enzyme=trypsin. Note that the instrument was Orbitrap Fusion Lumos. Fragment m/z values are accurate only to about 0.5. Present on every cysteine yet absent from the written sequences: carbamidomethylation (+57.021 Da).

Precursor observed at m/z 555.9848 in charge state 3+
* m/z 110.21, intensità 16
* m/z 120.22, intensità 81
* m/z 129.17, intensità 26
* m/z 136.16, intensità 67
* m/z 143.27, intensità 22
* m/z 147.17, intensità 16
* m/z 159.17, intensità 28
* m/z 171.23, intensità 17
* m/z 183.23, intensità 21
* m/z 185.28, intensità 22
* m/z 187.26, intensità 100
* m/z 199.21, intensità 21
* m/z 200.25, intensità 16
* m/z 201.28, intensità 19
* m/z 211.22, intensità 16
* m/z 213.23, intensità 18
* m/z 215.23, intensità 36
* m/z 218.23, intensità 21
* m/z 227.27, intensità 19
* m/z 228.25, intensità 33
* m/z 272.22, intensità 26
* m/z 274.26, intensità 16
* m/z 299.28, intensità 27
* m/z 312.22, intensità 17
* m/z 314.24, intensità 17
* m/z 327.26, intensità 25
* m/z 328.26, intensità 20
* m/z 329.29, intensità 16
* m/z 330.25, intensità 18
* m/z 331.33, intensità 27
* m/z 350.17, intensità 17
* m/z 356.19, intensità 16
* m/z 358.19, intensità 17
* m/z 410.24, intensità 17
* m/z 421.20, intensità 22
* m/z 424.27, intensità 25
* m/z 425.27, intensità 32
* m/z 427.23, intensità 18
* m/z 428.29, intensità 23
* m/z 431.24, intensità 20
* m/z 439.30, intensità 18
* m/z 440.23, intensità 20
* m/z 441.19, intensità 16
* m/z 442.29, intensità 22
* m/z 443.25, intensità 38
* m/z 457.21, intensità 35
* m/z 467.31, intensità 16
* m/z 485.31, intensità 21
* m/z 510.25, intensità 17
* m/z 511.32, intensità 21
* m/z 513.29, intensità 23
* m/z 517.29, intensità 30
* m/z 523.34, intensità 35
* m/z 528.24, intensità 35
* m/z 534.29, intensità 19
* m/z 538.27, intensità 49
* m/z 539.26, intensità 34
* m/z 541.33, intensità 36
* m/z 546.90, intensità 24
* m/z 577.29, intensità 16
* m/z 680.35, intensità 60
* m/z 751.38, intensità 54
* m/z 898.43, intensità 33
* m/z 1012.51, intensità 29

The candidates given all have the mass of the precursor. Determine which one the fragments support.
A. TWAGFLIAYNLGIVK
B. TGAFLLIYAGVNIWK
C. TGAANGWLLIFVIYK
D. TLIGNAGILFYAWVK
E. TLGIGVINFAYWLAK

Pick E, TLGIGVINFAYWLAK. Matched b and y ions stand at 2 for A, 3 for B, 2 for C, 3 for D and 12 for E.

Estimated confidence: almost certain
Peaks accounted for:
y1 +K 147.17
y2 +A 218.23
y3 +L 331.33
y4 +W 517.29
y5 +Y 680.35
y6 +A 751.38
y7 +F 898.43
y8 +N 1012.51
b2 +TL 215.23
b3 +G 272.22
b5 +IG 442.29
b6 +V 541.33
b5-H2O 424.27
b6-H2O 523.34
a2 187.26
a6 513.29
imm(F) 120.22
imm(Y) 136.16
imm(W) 159.17